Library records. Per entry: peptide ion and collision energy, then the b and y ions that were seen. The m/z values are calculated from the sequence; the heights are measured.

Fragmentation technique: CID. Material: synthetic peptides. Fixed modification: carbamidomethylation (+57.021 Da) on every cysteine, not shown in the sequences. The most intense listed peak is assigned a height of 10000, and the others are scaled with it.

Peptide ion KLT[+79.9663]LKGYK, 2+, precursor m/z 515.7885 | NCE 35
  147.113; 1300 "y1"
  242.186; 6699 "b2"
  248.150; 300 "y4++"
  268.646; 300 "b4++"
  304.692; 400 "y5++"
  310.176; 900 "y2"
  332.693; 1899 "b5++"
  361.204; 600 "b6++"
  367.198; 6499 "y3"
  395.199; 900 "y6++"
  423.200; 5601 "b3"
  442.736; 1700 "b7++"
  451.741; 3701 "y7++"
  495.293; 3301 "y4"
  536.284; 800 "b4"
  608.377; 8599 "y5"
  664.379; 4199 "b5"
  721.401; 300 "b6"
  789.391; 3799 "y6"
  884.464; 10000 "b7"
  902.475; 8701 "y7"

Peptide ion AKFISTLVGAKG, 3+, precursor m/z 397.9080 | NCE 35
  200.139; 200 "b2"
  204.134; 200 "y2"
  216.134; 2200 "y5++"
  272.676; 900 "y6++"
  275.171; 400 "y3"
  323.200; 200 "y7++"
  324.689; 400 "b6++"
  332.193; 10000 "y4"
  347.208; 1600 "b3"
  366.716; 2100 "y8++"
  381.231; 4600 "b7++"
  430.766; 2600 "b8++"
  431.261; 8398 "y5"
  459.276; 500 "b9++"
  544.345; 300 "y6"
  547.324; 200 "b5"
  558.842; 200 "b11++"
  648.372; 1300 "b6"
  732.425; 100 "y8"
  761.456; 3000 "b7"

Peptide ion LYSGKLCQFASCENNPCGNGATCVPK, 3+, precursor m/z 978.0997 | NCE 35
  343.234; 400 "y3"
  503.265; 700 "y4"
  532.237; 200 "y10++"
  549.303; 400 "b5"
  580.763; 4900 "y11++"
  584.795; 100 "b10++"
  604.312; 1600 "y5"
  628.311; 300 "b11++"
  637.784; 500 "y12++"
  662.387; 600 "b6"
  675.349; 700 "y6"
  694.806; 300 "y13++"
  708.326; 200 "b12++"
  732.371; 2300 "y7"
  759.327; 200 "y14++"
  772.847; 300 "b13++"
  822.418; 1100 "b7"
  829.869; 900 "b14++"
  839.343; 1100 "y15++"
  846.414; 900 "y8"
  882.859; 2000 "y16++"
  886.890; 5601 "b15++"
  903.435; 2700 "y9"
  918.377; 1100 "y17++"
  935.417; 700 "b16++"
  950.476; 1500 "b8"
  991.911; 200 "y18++"
  1015.432; 700 "b17++"
  1043.943; 300 "b18++"
  1055.941; 400 "y19++"
  1063.466; 1200 "y10"
  1097.545; 1400 "b9"
  1100.964; 1400 "b19++"
  1129.475; 300 "b20++"
  1135.956; 700 "y20++"
  1160.519; 10000 "y11"
  1164.993; 600 "b21++"
  1168.582; 2600 "b10"
  1192.498; 300 "y21++"
  1215.517; 500 "b22++"
  1255.614; 1100 "b11"
  1256.545; 900 "y22++"
  1274.562; 1400 "y12"
  1285.056; 400 "y23++"
  1295.532; 600 "b23++"
  1328.572; 2000 "y24++"
  1345.067; 3899 "b24++"
  1388.604; 500 "y13"
  1393.593; 100 "b25++"
  1410.104; 300 "y25++"
  1415.645; 400 "b12"
  1517.647; 300 "y14"
  1544.687; 400 "b13"
  1658.730; 500 "b14"
  1677.678; 100 "y15"
  1764.710; 200 "y16"
  1772.773; 1600 "b15"

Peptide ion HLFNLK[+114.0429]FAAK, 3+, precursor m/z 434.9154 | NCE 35
  147.113; 2500 "y1"
  199.613; 300 "b3++"
  218.150; 6299 "y2"
  218.631; 2600 "y4++"
  251.150; 1899 "b2"
  256.634; 200 "b4++"
  289.187; 4800 "y3"
  313.176; 500 "b5++"
  339.700; 3101 "y5++"
  396.242; 3799 "y6++"
  398.219; 1400 "b3"
  436.255; 300 "y4"
  453.264; 300 "y7++"
  507.780; 1500 "b7++"
  512.262; 6899 "b4"
  526.798; 1200 "y8++"
  543.298; 3501 "b8++"
  578.817; 4700 "b9++"
  583.340; 700 "y9++"
  625.346; 10000 "b5"
  678.393; 3601 "y5"
  791.477; 300 "y6"
  867.484; 300 "b6"

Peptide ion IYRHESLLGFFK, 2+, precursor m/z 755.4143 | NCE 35
  277.155; 667 "b2"
  294.181; 3223 "y2"
  393.698; 555 "b6++"
  406.239; 333 "y7++"
  433.256; 2222 "b3"
  441.250; 1666 "y3"
  450.240; 1555 "b7++"
  470.761; 111 "y8++"
  498.271; 5225 "y4"
  506.782; 1000 "b8++"
  535.293; 7109 "b9++"
  539.290; 444 "y9++"
  570.315; 1777 "b4"
  608.827; 10000 "b10++"
  611.355; 3000 "y5"
  617.341; 1666 "y10++"
  682.362; 7998 "b11++"
  698.872; 1444 "y11++"
  699.357; 6777 "b5"
  724.439; 3555 "y6"
  786.389; 1444 "b6"
  811.471; 3667 "y7"
  899.473; 3000 "b7"
  940.514; 1000 "y8"
  1012.557; 7222 "b8"
  1069.579; 3445 "b9"
  1077.573; 2666 "y9"
  1216.647; 6665 "b10"
  1233.674; 778 "y10"
  1363.716; 2222 "b11"

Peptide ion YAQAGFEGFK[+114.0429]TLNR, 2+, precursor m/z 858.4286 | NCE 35
  289.162; 800 "y2"
  363.166; 1600 "b3"
  402.246; 1100 "y3"
  434.203; 900 "b4"
  475.264; 200 "y7++"
  491.225; 400 "b5"
  503.294; 4500 "y4"
  539.786; 200 "y8++"
  613.320; 100 "y9++"
  638.293; 900 "b6"
  641.831; 400 "y10++"
  677.349; 1300 "y11++"
  714.351; 100 "b12++"
  741.378; 1801 "y12++"
  745.432; 5000 "y5"
  767.336; 1801 "b7"
  776.897; 1300 "y13++"
  824.357; 500 "b8"
  892.500; 2000 "y6"
  949.521; 10000 "y7"
  971.426; 900 "b9"
  1078.564; 6699 "y8"
  1213.564; 2100 "b10"
  1225.632; 3000 "y9"
  1282.654; 7100 "y10"
  1314.611; 600 "b11"
  1353.691; 4199 "y11"
  1427.695; 800 "b12"
  1481.750; 300 "y12"
  1541.738; 600 "b13"

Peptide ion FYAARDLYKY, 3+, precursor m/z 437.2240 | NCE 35
  182.081; 100 "y1"
  311.139; 900 "b2"
  382.176; 100 "b3"
  464.748; 400 "y7++"
  500.748; 10000 "b8++"
  581.798; 1200 "y9++"

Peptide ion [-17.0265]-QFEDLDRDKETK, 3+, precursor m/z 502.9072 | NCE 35
  147.113; 200 "y1"
  248.160; 5698 "y2"
  253.153; 700 "y4++"
  259.108; 3201 "b2"
  310.666; 200 "y5++"
  377.203; 500 "y3"
  388.150; 1500 "b3"
  388.717; 5601 "y6++"
  444.198; 200 "b7++"
  446.230; 4700 "y7++"
  505.298; 200 "y4"
  560.286; 10000 "y9++"
  565.759; 200 "b9++"
  616.261; 5898 "b5"
  620.325; 500 "y5"
  624.807; 4800 "y10++"
  630.281; 9302 "b10++"
  680.804; 1100 "b11++"
  698.341; 200 "y11++"
  731.288; 200 "b6"
  776.426; 100 "y6"
  887.389; 200 "b7"
  1002.416; 1000 "b8"
  1004.537; 200 "y8"
  1130.511; 400 "b9"

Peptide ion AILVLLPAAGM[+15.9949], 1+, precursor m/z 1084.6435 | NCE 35
  397.281; 500 "b4"
  462.202; 10000 "y5"
  510.365; 1700 "b5"
  575.286; 2700 "y6"
  623.449; 3401 "b6"
  688.370; 1000 "y7"
  720.502; 200 "b7"
  787.438; 500 "y8"
  791.539; 1100 "b8"
  862.576; 6401 "b9"
  900.522; 700 "y9"
  919.598; 3301 "b10"
  1013.606; 500 "y10"

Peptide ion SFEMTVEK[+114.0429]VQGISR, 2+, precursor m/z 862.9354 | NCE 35
  262.151; 1899 "y2"
  364.150; 1400 "b3"
  375.235; 800 "y3"
  432.257; 7500 "y4"
  451.264; 300 "y7++"
  495.191; 600 "b4"
  515.786; 200 "y8++"
  560.315; 8701 "y5"
  565.320; 500 "y9++"
  583.282; 200 "b9++"
  596.238; 800 "b5"
  615.844; 600 "y10++"
  647.311; 200 "b10++"
  659.383; 7300 "y6"
  681.364; 2600 "y11++"
  695.307; 900 "b6"
  732.364; 300 "b12++"
  745.885; 1300 "y12++"
  775.880; 100 "b13++"
  819.419; 200 "y13++"
  824.349; 1000 "b7"
  901.521; 4800 "y7"
  1030.564; 10000 "y8"
  1066.487; 1899 "b8"
  1129.632; 3899 "y9"
  1165.556; 3000 "b9"
  1230.680; 3301 "y10"
  1293.614; 3999 "b10"
  1350.636; 600 "b11"
  1361.721; 700 "y11"
  1463.720; 3501 "b12"
  1490.763; 100 "y12"
  1550.752; 800 "b13"

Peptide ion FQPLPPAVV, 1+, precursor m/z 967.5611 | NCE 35
  385.245; 200 "y4"
  482.297; 10000 "y5"
  486.271; 200 "b4"
  583.324; 200 "b5"
  692.434; 5898 "y7"
  751.414; 1000 "b7"
  850.482; 4099 "b8"

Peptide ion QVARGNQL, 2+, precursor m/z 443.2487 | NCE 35
  132.102; 500 "y1"
  228.134; 700 "b2"
  260.160; 600 "y2"
  299.171; 200 "b3"
  313.672; 700 "b6++"
  329.685; 300 "y6++"
  374.203; 100 "y3"
  377.701; 10000 "b7++"
  379.219; 600 "y7++"
  431.225; 700 "y4"
  455.272; 200 "b4"
  512.294; 100 "b5"
  587.326; 700 "y5"
  626.337; 1200 "b6"
  658.363; 1801 "y6"
  754.395; 600 "b7"
  757.432; 400 "y7"

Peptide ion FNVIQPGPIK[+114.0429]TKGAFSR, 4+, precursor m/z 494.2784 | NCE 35
  262.119; 2500 "b2"
  333.190; 200 "y6++"
  361.187; 1801 "b3"
  383.714; 200 "y7++"
  406.903; 2200 "y10+++"
  409.219; 200 "y3"
  425.910; 200 "y11+++"
  458.261; 8701 "y12+++"
  474.271; 1801 "b4"
  479.945; 300 "b12+++"
  480.257; 200 "y4"
  500.948; 600 "y13+++"
  504.783; 700 "y8++"
  537.278; 800 "y5"
  538.642; 4299 "y14+++"
  561.325; 400 "y9++"
  571.654; 7300 "b15+++"
  602.330; 1600 "b5"
  604.843; 500 "b10++"
  609.851; 10000 "y10++"
  638.362; 800 "y11++"
  686.888; 7598 "y12++"
  750.918; 300 "y13++"
  756.404; 200 "b7"
  807.460; 200 "y14++"